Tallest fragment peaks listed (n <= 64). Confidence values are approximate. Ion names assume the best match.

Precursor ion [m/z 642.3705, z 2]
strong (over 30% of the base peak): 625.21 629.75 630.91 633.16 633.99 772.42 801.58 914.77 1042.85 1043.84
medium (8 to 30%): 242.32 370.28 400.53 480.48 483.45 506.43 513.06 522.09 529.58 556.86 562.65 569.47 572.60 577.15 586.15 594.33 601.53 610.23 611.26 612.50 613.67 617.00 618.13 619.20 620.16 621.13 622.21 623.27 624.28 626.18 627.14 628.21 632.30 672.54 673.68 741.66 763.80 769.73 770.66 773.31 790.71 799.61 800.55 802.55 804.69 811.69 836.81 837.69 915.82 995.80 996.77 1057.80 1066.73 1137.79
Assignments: 242.32 [b2]; 370.28 [b3]; 483.45 [b4]; 522.09 [y10²⁺]; 586.15 [y11²⁺]; 601.53 [y6]; 612.50 [b5]; 633.16 [precursor-H2O²⁺]; 672.54 [y7]; 673.68 [y7+i]; 801.58 [y8]; 802.55 [y8+i]; 811.69 [b7]; 914.77 [y9]; 915.82 [y9+i]; 995.80 [b9]; 996.77 [b9+i]; 1042.85 [y10]; 1043.84 [y10+i]; 1066.73 [b10]; 1137.79 [b11]
Best hit: IQQLEAQLAAAK (confidence 99%)
Chemical formula: C56H98N16O18
Precursor mass error: +1.5 ppm
Share of listed intensity explained: 42%
Backbone bonds with an ion: 10 of 11
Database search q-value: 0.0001
Species: Selaginella moellendorffii
Precursor neutral mass: 1282.726 Da

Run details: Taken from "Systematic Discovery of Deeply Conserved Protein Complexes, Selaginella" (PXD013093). Sample organism: Selaginella moellendorffii. Experimental condition: run type: fraction series; material: green tissue; extract: native protein extract, size exclusion chromatography; fraction: SEC fraction 20. Cleavage enzyme: trypsin. MS/MS acquired on Orbitrap Fusion Lumos. The fragment scans are low resolution (about ±0.5 m/z).